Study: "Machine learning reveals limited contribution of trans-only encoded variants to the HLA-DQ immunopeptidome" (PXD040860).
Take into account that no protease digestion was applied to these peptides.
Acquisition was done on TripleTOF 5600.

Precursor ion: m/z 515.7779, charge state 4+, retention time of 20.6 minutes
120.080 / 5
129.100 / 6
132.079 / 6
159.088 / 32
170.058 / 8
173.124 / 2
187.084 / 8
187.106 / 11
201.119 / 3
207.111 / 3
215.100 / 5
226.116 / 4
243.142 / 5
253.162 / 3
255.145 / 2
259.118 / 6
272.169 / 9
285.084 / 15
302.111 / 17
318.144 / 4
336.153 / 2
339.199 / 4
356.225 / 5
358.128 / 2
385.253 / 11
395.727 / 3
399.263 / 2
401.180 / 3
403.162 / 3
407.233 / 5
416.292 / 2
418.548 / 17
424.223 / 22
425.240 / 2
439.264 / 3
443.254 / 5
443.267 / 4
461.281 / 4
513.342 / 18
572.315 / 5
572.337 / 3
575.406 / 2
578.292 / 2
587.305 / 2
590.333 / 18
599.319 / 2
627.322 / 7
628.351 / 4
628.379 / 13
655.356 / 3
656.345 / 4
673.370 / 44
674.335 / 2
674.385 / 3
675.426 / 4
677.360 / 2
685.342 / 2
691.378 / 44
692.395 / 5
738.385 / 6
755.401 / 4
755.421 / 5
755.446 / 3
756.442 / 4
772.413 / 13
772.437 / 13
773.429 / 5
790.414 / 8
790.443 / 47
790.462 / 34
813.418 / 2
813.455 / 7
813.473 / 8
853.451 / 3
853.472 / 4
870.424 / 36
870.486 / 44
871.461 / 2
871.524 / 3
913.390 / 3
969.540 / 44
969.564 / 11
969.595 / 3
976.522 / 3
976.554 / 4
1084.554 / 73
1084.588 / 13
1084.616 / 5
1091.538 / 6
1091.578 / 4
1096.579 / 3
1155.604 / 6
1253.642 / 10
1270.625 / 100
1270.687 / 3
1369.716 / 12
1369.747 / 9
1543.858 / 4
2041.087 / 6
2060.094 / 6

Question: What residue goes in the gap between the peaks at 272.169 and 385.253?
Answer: Subtraction gives 113.084, which matches the residue mass of leucine or isoleucine (L/I) (113.084).

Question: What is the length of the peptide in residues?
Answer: Its length is 18 residues.

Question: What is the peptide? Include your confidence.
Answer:
  KNISFTVWDVGGQDKIRP [very strong, 99%]

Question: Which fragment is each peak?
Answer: 120.080 is immonium F; 173.124 is IS-CO internal; 187.106 is DV-CO internal; 201.119 is IS internal; 215.100 is DV internal; 226.116 is b2-NH3; 243.142 is b2; 255.145 is y2-NH3; 272.169 is y2; 302.111 is WD internal; 318.144 is SFT-H2O internal; 336.153 is SFT internal; 339.199 is b3-NH3; 356.225 is b3; 385.253 is y3; 395.727 is b7(2+); 401.180 is VWD internal; 407.233 is y7(2+); 424.223 is y11(3+); 425.240 is b4-H2O; 443.267 is b4; 513.342 is y4; 572.315 is b5-H2O; 587.305 is b10-NH3(2+); 590.333 is b5; 627.322 is y11-NH3(2+); 628.379 is y5; 673.370 is b6-H2O; 674.335 is b6-NH3; 674.385 is b6-H2O isotope; 685.342 is y12(2+); 691.378 is b6; 756.442 is y6; 772.437 is b7-H2O; 773.429 is b7-NH3; 790.443 is b7; 813.455 is y7; 853.451 is y8-NH3; 870.486 is y8; 969.540 is y9; 976.522 is b8; 1084.588 is y10; 1091.538 is b9; 1253.642 is y11-NH3; 1270.625 is y11; 1369.716 is y12; 2060.094 is precursor

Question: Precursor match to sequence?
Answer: A theoretical m/z of 515.7785 puts the error at -1.3 ppm.